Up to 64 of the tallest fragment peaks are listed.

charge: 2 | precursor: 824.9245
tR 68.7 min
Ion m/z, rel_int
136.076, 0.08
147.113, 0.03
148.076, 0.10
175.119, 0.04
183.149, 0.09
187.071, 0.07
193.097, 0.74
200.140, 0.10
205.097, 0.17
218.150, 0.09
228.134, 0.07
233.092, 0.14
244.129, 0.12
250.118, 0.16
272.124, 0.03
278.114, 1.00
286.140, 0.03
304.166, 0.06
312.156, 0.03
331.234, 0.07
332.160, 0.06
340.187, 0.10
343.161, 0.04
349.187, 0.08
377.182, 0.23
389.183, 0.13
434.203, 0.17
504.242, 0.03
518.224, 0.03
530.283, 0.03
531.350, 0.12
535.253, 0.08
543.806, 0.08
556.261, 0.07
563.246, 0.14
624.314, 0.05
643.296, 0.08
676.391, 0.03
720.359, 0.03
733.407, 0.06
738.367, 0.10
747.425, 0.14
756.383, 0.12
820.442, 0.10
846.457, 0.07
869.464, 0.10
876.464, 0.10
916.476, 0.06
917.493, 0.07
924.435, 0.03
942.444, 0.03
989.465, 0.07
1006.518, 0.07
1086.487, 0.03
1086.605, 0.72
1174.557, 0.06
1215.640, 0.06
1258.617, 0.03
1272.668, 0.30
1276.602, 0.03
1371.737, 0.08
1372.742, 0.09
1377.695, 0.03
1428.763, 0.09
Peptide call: [+57.0215]-YGVGEPLESESLIAK (0.90)
Molecular formula: C73H117N17O26
Error: -0.7 ppm
Backbone bonds with an ion: 12 of 14
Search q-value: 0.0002
Protein: Titin (Ttn, A2ASS6)
Location: 24506-24520
Precursor neutral mass: 1647.834 Da
Order not fixed by the main ion series: P6-L7, S11-L12
Assignments: 136.076 (Imm-Y), 147.113 (y1), 187.071 (internal GE), 193.097 (a1), 200.140 (y2-H2O), 218.150 (y2), 250.118 (a2), 278.114 (b2), 286.140 (internal VGE), 331.234 (y3), 340.187 (internal EPL), 343.161 (internal GVGE), 349.187 (a3), 377.182 (b3), 434.203 (b4), 531.350 (y5), 535.253 (a5), 543.806 (y10++), 556.261 (internal PLESE), 563.246 (b5), 643.296 (internal PLESES), 747.425 (y7), 876.464 (y8), 989.465 (b9), 1086.605 (y10), 1215.640 (y11), 1272.668 (y12), 1371.737 (y13), 1372.742 (y13 isotope), 1428.763 (y14)

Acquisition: The sample under study is from Mus musculus. The sample: material: soleus muscle fiber sarcoplasm, laser-microdissected; extract: tryptic digest. Proteolysis: trypsin. Measured on Q Exactive.